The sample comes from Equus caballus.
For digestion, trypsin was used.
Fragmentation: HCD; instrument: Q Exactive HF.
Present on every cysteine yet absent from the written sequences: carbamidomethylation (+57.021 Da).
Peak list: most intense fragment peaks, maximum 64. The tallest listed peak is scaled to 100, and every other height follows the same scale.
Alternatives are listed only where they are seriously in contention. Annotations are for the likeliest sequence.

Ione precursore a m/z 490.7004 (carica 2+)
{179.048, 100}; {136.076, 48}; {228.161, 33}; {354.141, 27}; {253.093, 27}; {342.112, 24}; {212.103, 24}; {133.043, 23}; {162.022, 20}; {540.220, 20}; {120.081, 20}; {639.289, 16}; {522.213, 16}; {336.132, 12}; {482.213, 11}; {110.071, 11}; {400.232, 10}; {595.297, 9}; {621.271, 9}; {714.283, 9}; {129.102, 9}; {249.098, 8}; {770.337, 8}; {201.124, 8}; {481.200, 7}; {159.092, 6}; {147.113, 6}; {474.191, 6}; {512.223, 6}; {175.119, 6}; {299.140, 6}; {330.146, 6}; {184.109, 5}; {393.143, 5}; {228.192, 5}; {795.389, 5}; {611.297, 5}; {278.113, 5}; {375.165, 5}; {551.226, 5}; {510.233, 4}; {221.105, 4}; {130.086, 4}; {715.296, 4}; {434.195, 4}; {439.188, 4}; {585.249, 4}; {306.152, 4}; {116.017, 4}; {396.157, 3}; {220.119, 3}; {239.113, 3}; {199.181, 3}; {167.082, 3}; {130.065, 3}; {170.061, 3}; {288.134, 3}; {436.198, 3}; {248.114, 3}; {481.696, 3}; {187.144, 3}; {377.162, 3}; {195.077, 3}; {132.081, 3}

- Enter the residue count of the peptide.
  7 amino acid residues.

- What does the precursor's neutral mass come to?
  979.386 Da, obtained as 2 × (m/z − 1.00728).

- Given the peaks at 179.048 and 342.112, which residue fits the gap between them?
  The match is tyrosine (Y): gap 163.064, residue mass 163.063.

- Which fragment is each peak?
  179.048 → y1
342.112 → y2
253.093 → b2
354.141 → b3
540.220 → b4
639.289 → b5
336.132 → b3-H2O
522.213 → b4-H2O
512.223 → a4
611.297 → a5
481.696 → precursor-H2O++
221.105 → internal HT-H2O
239.113 → internal HT
288.134 → internal TW
110.071 → H immonium
133.043 → C(cam) immonium
136.076 → Y immonium
159.092 → W immonium

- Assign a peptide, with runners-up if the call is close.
    DHTWVYC, probability 99%

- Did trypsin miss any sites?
  None.